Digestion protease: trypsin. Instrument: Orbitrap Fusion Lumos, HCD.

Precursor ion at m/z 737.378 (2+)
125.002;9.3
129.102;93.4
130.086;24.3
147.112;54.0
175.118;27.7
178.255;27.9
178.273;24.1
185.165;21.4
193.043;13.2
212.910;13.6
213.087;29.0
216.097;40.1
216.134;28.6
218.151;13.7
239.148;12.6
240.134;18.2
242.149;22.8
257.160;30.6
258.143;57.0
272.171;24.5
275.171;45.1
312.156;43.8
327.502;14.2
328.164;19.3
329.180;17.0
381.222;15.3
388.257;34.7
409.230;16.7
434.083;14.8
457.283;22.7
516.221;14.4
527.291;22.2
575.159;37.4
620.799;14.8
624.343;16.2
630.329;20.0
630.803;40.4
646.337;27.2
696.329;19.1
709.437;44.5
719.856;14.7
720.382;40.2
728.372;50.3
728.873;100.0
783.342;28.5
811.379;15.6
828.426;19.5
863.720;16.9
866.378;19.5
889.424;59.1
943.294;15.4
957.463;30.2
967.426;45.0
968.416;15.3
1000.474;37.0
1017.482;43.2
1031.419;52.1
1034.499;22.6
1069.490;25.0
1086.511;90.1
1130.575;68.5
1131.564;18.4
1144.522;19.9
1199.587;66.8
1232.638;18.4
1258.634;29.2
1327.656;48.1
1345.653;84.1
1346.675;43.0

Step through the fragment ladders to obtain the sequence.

From precursor m/z 737.378 and charge 2+, the neutral mass comes to 1472.741 Da.

Series: y; read from: C-terminus; start: water plus a proton (19.018):
y1 147.112: +128.094 = K
y2 275.171: +128.059 = Q
y3 388.257: +113.086 = L/I
y5 646.337: +258.080 = tentatively E + E
y7 889.424: +243.087 = possibly D + Q, or E + N, or G + W (order not shown)
y8 1017.482: +128.058 = Q
y9 1130.575: +113.093 = L/I
y10 1258.634: +128.059 = Q
y11 1345.653: +87.019 = S
Whole peptide (MH+) minus the last y ion: 128.10 = K

For the b series, read from the N-terminus and start from a proton (1.007):
b2 216.134: +215.127 = possibly K + S (order not shown)
b4 457.283: +241.149 = possibly L/I + Q (order not shown)
b ion 828.426: +371.143 = a stretch of undetermined residues
b ion 957.463: +129.037 = E
b ion 1086.511: +129.048 = E
b ion 1199.587: +113.076 = L/I
b ion 1327.656: +128.069 = Q
From the last b ion to the whole peptide (MH+ - H2O): 128.08 = K

Reading, N- to C-terminus: KSQLQ{243.087}EELQK (unresolved stretches are given as masses). Leu and Ile weigh the same, so both are written L.

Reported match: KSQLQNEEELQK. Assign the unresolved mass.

243.087 = NE (calculated 243.086)
The peptide's calculated mass is 1472.747 Da.

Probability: 99%
Ion assignments: 147.112 is y1 +K, 275.171 is y2 +Q, 388.257 is y3 +L, 646.337 is y5 +EE, 889.424 is y7 +NE, 1017.482 is y8 +Q, 1130.575 is y9 +L, 1258.634 is y10 +Q, 1345.653 is y11 +S, 216.134 is b2 +KS, 457.283 is b4 +QL, 828.426 is b7 +QNE, 957.463 is b8 +E, 1086.511 is b9 +E, 1199.587 is b10 +L, 1327.656 is b11 +Q, 129.102 is y1-18, 130.086 is y1-17, 257.160 is y2-18, 258.143 is y2-17, 1000.474 is y8-17, 811.379 is b7-17, 1069.490 is b9-17, 728.372 is precursor-18^2+, 728.873 is precursor-17^2+, 216.097 is int. SQ, 242.149 is int. QL, 329.180 is int. SQL